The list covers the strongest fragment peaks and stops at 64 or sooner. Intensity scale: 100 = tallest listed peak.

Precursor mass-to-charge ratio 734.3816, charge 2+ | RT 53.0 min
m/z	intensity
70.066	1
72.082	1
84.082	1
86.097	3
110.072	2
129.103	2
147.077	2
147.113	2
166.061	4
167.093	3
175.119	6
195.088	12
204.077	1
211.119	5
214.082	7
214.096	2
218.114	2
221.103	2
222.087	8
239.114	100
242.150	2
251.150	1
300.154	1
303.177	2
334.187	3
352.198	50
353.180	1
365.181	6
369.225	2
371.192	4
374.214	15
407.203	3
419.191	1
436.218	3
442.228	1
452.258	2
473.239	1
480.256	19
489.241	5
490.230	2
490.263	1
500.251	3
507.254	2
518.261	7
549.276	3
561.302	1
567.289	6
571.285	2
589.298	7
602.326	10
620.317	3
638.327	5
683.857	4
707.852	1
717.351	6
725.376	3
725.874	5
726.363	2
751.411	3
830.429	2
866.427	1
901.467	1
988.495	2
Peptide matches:
1) THLQSALDLDAQR - confident, 99%
Formula: C61H102N20O22
Monoisotopic mass: 1466.7478 Da
Bonds covered: 12 of 12
Residues the ladder does not order: none
Ions assigned: 86.097: imm. L/I; 110.072: imm. H; 175.119: y1; 211.119: a2; 221.103: b2-18; 239.114: b2; 242.150: internal-LQ; 251.150: internal-HL; 300.154: internal-ALD; 303.177: y2; 334.187: b3-18; 352.198: b3; 374.214: y3; 452.258: a4; 480.256: b4; 489.241: y4; 490.263: b9^2; 549.276: b5-18; 567.289: b5; 602.326: y5; 620.317: b6-18; 638.327: b6; 683.857: y12^2; 717.351: y6; 725.376: precursor-18^2; 725.874: precursor-17^2; 751.411: b7; 830.429: y7; 901.467: y8

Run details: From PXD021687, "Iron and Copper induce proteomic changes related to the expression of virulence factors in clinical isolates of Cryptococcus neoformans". This sample is of Cryptococcus neoformans VNI origin. Recorded for this sample: strain: clinical isolate 2807 (VNI); material: cytoplasmic protein extract of yeast cells; medium: minimal medium. The proteins underwent trypsin digestion. Spectrometer: Q Exactive HF.